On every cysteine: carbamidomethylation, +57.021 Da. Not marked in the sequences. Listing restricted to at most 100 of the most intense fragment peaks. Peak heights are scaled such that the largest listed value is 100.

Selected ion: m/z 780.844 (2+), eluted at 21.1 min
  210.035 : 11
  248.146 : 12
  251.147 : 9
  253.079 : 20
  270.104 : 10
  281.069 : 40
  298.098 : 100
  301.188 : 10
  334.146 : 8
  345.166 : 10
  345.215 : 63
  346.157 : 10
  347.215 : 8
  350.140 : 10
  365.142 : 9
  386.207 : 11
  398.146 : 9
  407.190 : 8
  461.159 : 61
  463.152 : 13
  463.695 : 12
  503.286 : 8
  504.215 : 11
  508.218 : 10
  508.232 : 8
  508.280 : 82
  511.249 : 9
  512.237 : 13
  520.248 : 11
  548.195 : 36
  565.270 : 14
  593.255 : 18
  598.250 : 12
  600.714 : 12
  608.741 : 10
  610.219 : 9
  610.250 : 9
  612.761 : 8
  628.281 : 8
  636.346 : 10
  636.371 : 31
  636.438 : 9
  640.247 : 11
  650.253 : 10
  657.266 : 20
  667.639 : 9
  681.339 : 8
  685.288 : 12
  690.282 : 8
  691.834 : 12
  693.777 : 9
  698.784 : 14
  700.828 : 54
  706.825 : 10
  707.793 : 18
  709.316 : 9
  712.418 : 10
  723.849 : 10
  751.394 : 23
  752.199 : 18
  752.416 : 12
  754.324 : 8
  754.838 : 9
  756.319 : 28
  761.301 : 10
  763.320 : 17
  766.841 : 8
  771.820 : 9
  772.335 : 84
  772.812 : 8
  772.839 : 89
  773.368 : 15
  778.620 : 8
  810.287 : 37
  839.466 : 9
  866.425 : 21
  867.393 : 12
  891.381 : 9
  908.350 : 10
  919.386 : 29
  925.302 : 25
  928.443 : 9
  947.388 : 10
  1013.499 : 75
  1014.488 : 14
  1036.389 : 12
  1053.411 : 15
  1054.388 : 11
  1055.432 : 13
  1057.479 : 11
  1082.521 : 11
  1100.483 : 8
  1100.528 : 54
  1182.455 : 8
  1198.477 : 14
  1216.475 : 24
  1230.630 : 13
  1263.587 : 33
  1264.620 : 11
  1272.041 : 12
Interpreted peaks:
y3 345.215
y4 508.280
y5 636.371
y6 751.394
y7 866.425
y8 1013.499
y9 1100.528
y10 1263.587
y11++ 700.828
b2 298.098
b3 461.159
b4 548.195
b6 810.287
b8 1053.411
b9 1216.475
b9++ 608.741
b10++ 657.266
b11++ 707.793
y9-H2O 1082.521
b8-NH3 1036.389
b9-H2O 1198.477
b11-H2O++ 698.784
a2 270.104
prec-NH3++ 772.335
internal DKY 407.190
prec-NH3++ isotope 772.839
What it could be:
1. CHYSFDDKYPTK (prob. 99%)
Mods: only the fixed ones
Chemical formula: C70H97N17O22S
Calculated monoisotopic mass: 1559.6715 Da
Bond coverage: 11 of 11
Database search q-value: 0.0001

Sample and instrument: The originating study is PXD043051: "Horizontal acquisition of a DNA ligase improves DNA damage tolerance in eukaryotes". The sample was sourced from Adineta vaga. The sample was digested using trypsin. MS instrument: timsTOF Pro.